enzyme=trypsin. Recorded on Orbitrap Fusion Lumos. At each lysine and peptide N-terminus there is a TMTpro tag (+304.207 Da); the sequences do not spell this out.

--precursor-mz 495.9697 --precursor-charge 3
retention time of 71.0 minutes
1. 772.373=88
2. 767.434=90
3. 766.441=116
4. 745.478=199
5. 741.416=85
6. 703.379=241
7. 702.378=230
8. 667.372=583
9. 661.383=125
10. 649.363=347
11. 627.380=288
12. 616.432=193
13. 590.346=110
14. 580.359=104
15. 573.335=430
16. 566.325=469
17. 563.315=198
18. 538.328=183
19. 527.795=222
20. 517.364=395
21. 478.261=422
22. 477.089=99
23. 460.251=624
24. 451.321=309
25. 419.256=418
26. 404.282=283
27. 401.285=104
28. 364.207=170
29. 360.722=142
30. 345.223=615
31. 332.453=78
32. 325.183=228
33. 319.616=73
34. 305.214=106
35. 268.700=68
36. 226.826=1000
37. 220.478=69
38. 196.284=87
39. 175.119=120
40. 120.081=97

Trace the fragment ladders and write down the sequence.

The precursor m/z of 495.9697 at charge 3+ translates to a neutral mass of 1484.887 Da.

y ladder as read from the C-terminus, with water plus a proton (19.018) as the base:
y1 175.119: +156.101 = R
y3 401.285: +226.166 = tentatively L/I + L/I
y5 627.380: +226.095 = possibly E + P
y6 741.416: +114.036 = N
From the final y ion to the full peptide (MH+): 744.48 = a gap, left open

The b ladder begins at 1.007 (a proton) and is read from the N-terminus:
b1 404.282: +403.275 = V with the terminal +304.21
b2 517.364: +113.082 = L/I
b3 616.432: +99.068 = V
b4 745.478: +129.046 = E

These singly charged ions give only part of the sequence: VLVEN[226.095][226.166]R. L stands for leucine or isoleucine, which have the same mass.

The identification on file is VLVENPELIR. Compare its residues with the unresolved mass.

226.095 = PE (calculated 226.095)
226.166 = LI (calculated 226.168)
Peptide mass: 1484.889 Da (calculated).

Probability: 99%
Peaks accounted for: y1 (175.119); intact tag (305.214); y3 (401.285); b1 (404.282); b2 (517.364); b3 (616.432); y5 (627.380); y6 (741.416); b4 (745.478)